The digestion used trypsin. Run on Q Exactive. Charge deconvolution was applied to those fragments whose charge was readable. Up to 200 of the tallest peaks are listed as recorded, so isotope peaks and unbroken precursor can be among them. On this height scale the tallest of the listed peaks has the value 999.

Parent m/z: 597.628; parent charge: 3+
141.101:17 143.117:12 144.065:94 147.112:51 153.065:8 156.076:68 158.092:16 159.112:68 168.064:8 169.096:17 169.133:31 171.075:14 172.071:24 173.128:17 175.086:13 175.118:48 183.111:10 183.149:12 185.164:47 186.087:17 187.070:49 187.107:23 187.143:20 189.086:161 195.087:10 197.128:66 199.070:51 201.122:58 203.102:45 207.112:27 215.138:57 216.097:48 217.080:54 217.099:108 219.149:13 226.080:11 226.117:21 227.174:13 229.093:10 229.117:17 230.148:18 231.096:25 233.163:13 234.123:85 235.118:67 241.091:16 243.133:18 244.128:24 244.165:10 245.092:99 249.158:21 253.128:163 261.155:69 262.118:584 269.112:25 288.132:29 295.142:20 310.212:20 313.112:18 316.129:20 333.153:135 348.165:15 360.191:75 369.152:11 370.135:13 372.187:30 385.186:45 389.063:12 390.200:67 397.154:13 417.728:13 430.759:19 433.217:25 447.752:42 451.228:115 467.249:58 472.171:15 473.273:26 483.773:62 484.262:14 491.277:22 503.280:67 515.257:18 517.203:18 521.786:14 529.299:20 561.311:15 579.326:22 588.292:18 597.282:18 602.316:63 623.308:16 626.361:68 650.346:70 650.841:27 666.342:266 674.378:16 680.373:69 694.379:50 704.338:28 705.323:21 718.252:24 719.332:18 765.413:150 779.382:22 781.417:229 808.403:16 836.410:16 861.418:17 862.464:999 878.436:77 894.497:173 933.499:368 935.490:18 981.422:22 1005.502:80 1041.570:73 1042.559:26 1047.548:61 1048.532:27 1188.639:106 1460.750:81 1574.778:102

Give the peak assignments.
{"781.417": "y7", "894.497": "y8", "253.128": "y2", "189.086": "a2", "451.228": "y4", "1188.639": "y10", "1574.778": "y14", "1460.750": "y13", "1041.570": "y9", "650.346": "y11-NH3²⁺", "680.373": "y6", "156.076": "y1", "235.118": "y2-H2O", "217.080": "b2", "199.070": "b2-H2O", "447.752": "y8²⁺", "433.217": "y4-H2O", "579.326": "y5", "779.382": "y14-NH3²⁺", "226.117": "y4²⁺", "313.112": "b3-H2O", "561.311": "y5-H2O", "370.135": "b4-H2O"}

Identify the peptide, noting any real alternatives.
DTNGSQFFITTKPTPH (99%)

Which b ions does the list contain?
b2.

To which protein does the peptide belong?
Peptidyl-prolyl cis-trans isomerase G (PPIG, Q13427), residues 118 to 133.

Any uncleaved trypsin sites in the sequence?
No missed cleavages.

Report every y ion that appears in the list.
y1, y2, y4, y5, y6, y7, y8, y9, y10, y13 and y14.